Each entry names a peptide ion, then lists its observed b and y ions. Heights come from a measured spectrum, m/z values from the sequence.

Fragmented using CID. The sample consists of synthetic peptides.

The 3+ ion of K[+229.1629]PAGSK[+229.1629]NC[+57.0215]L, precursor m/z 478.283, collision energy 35
228.163 5 [b2++] | 263.681 5 [b3++] | 292.133 24 [y2] | 335.708 14 [b5++] | 382.220 7 [y4++] | 406.175 29 [y3] | 425.736 38 [y5++] | 454.247 62 [y6++] | 455.318 60 [b2] | 489.766 29 [y7++]
514.337 100 [b6++] | 526.355 45 [b3] | 538.292 14 [y8++] | 571.358 71 [b7++] | 583.377 12 [b4] | 651.374 38 [b8++] | 670.409 5 [b5] | 763.433 7 [y4] | 907.487 2 [y6] | 978.524 2 [y7]

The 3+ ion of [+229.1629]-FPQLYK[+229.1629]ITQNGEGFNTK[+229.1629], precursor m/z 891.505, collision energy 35
376.276 7 [y1] | 377.239 18 [b1] | 477.323 3 [y2] | 591.366 9 [y3] | 602.350 3 [b3] | 618.381 12 [b6++] | 674.923 11 [b7++] | 715.434 3 [b4] | 719.380 2 [y11++] | 725.447 10 [b8++]
738.435 3 [y4] | 789.476 12 [b9++] | 795.456 17 [y5] | 846.498 12 [b10++] | 875.009 8 [b11++] | 878.497 3 [b5] | 924.499 5 [y6] | 939.530 25 [b12++] | 968.041 2 [b13++] | 979.541 9 [y13++]
981.520 9 [y7] | 1036.083 7 [y14++] | 1041.575 2 [b14++] | 1095.563 8 [y8] | 1098.596 6 [b15++] | 1100.112 2 [y15++] | 1148.639 100 [y16++] | 1223.622 9 [y9] | 1235.755 2 [b6] | 1324.669 7 [y10]
1348.839 2 [b7] | 1437.754 4 [y11] | 1449.887 1 [b8]

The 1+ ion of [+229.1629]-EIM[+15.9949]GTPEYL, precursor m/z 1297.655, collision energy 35
472.297 18 [b2] | 521.261 7 [y4] | 619.332 14 [b3] | 676.354 8 [b4] | 777.401 100 [b5] | 826.365 2 [y7] | 939.449 34 [y8] | 1003.497 45 [b7] | 1166.560 88 [b8]

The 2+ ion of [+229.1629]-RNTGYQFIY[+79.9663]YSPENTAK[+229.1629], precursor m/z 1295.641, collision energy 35
376.276 9 [y1] | 386.271 6 [b1] | 447.313 13 [y2] | 500.314 5 [b2] | 548.361 19 [y3] | 569.801 1 [y8++] | 601.362 18 [b3] | 605.333 2 [b8++] | 658.383 27 [b4] | 662.403 38 [y4]
691.316 2 [y9++] | 726.847 3 [b9++] | 791.446 6 [y5] | 808.379 6 [b10++] | 821.447 30 [b5] | 885.421 13 [y12++] | 888.499 100 [y6] | 900.421 24 [b12++] | 949.505 55 [b6] | 964.943 14 [b13++]
966.953 11 [y13++] | 975.531 62 [y7] | 995.464 5 [y14++] | 1021.964 13 [b14++] | 1045.987 14 [y15++] | 1072.488 6 [b15++] | 1096.574 35 [b7] | 1108.007 29 [b16++] | 1138.594 42 [y8] | 1209.658 96 [b8]
1381.624 50 [y9] | 1452.687 16 [b9] | 1494.708 22 [y10] | 1615.751 23 [b10] | 1641.776 20 [y11] | 1702.783 10 [b11] | 1769.835 2 [y12] | 1928.878 23 [b13] | 1932.898 8 [y13] | 1989.920 4 [y14]

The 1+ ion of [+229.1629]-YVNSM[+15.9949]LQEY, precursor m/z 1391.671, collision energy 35
393.234 2 [b1] | 492.302 13 [b2] | 606.345 17 [b3] | 693.377 19 [b4] | 840.412 24 [b5] | 900.377 2 [y7] | 953.496 31 [b6] | 999.445 4 [y8] | 1081.555 49 [b7] | 1210.598 100 [b8]

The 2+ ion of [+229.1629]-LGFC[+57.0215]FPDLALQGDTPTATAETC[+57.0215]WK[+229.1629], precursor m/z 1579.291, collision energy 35
547.344 9 [b3] | 562.355 8 [y2] | 707.375 23 [b4] | 722.386 13 [y3] | 805.390 1 [y12++] | 823.433 28 [y4] | 854.443 39 [b5] | 951.496 3 [b6] | 952.476 17 [y5] | 954.472 3 [y15++]
1023.513 19 [y6] | 1066.523 92 [b7] | 1104.046 1 [y18++] | 1124.561 23 [y7] | 1152.573 2 [y19++] | 1179.607 26 [b8] | 1195.598 16 [y8] | 1226.107 2 [y20++] | 1250.644 44 [b9] | 1296.646 7 [y9]
1306.122 1 [y21++] | 1363.728 25 [b10] | 1393.698 58 [y10] | 1491.787 33 [b11] | 1494.746 100 [y11] | 1548.808 8 [b12] | 1609.773 9 [y12] | 1663.835 72 [b13] | 1666.794 36 [y13] | 1764.883 18 [b14]
1794.853 13 [y14] | 1907.937 14 [y15] | 1962.983 4 [b16] | 1978.974 14 [y16]

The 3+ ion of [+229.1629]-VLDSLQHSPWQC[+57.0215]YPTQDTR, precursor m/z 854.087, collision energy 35
276.167 31 [y2] | 329.239 8 [b1] | 391.194 4 [y3] | 442.323 12 [b2] | 511.795 54 [b7++] | 555.311 77 [b8++] | 557.350 58 [b3] | 603.838 12 [b9++] | 620.300 4 [y5] | 644.382 19 [b4]
677.796 4 [y10++] | 696.877 15 [b10++] | 717.353 73 [y6] | 726.322 50 [y11++] | 757.466 31 [b5] | 760.907 15 [b11++] | 769.838 35 [y12++] | 838.368 27 [y13++] | 840.922 19 [b12++] | 880.416 27 [y7]
885.524 77 [b6] | 922.454 35 [b13++] | 970.980 8 [b14++] | 1002.455 42 [y16++] | 1021.504 8 [b15++] | 1022.583 38 [b7] | 1040.447 35 [y8] | 1085.533 12 [b16++] | 1109.615 42 [b8] | 1116.511 12 [y18++]
1143.047 100 [b17++] | 1168.505 23 [y9] | 1193.570 12 [b18++] | 1354.584 8 [y10] | 1451.637 62 [y11] | 1520.806 4 [b11] | 1538.669 15 [y12]

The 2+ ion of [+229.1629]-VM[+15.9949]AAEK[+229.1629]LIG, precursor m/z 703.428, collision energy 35
302.207 2 [y3] | 329.239 23 [b1] | 330.236 3 [y4++] | 430.276 7 [y6++] | 476.274 7 [b2] | 539.312 3 [y8++] | 547.311 5 [b3] | 552.828 24 [b6++] | 609.370 97 [b7++] | 618.348 7 [b4]
659.465 26 [y4] | 665.912 100 [b8++] | 747.391 13 [b5] | 788.508 10 [y5] | 859.545 15 [y6] | 930.582 16 [y7] | 1077.618 16 [y8]

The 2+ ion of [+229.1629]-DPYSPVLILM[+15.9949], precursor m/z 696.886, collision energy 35
279.137 57 [y2] | 345.197 5 [b1] | 392.221 24 [y3] | 442.250 3 [b2] | 505.305 22 [y4] | 604.374 3 [y5] | 605.313 13 [b3] | 692.345 1 [b4] | 701.427 1 [y6] | 788.459 7 [y7]
789.398 4 [b5] | 888.466 21 [b6] | 951.522 3 [y8] | 1001.551 41 [b7] | 1048.575 3 [y9] | 1114.635 100 [b8] | 1227.719 26 [b9]